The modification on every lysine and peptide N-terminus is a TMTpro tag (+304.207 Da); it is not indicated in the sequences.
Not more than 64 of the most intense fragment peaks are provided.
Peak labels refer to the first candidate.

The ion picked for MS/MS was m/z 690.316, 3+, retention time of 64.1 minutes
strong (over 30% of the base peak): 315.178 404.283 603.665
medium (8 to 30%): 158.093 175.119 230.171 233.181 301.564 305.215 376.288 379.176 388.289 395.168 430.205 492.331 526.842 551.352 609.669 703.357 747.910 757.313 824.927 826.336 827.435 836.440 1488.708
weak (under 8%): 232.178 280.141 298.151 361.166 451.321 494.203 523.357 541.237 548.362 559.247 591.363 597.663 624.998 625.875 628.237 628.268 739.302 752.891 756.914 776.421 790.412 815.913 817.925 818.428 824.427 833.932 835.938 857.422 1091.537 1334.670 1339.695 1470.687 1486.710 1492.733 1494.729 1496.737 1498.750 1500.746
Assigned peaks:
ion	m/z
y1 +R	175.119
y3 +GM(+15.99)	379.176
y4 +D	494.203
b1 +V	404.283
b2 +F	551.352
b3^2 +K	492.331
y1-NH3	158.093
y3-CH4SO	315.178
y3-H2O	361.166
y4-CH4SO	430.205
y5-CH4SO	559.247
b4-H3PO4^2	526.842
b5-H3PO4^2	591.363
a1	376.288
a2	523.357
intact tag	305.215
Peptide matches: {"VFKS(+79.97)ES(+79.97)EDGM(+15.99)R": "near certain, 99%"}
Modified residues: phosphorylation on S4, phosphorylation on S6 and oxidation on M10
Chemical formula: C69[13C]14H137N17[15N]4O33P2S
Matched intensity: 44%
Cleavages seen: 6 of 10
Source protein: Sodium channel protein type 8 subunit alpha (Scn8a, Q9WTU3)
Location: 515-525
Species: Mus musculus
Neutral mass: 2067.926 Da

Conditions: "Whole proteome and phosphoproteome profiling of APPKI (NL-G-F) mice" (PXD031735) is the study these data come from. The material is from Mus musculus. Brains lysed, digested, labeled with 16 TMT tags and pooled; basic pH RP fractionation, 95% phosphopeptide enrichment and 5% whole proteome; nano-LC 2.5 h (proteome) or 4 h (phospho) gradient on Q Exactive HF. Recorded for this sample: material: brain. The digesting enzyme was trypsin. Fragmentation by HCD; spectra measured on Q Exactive HF.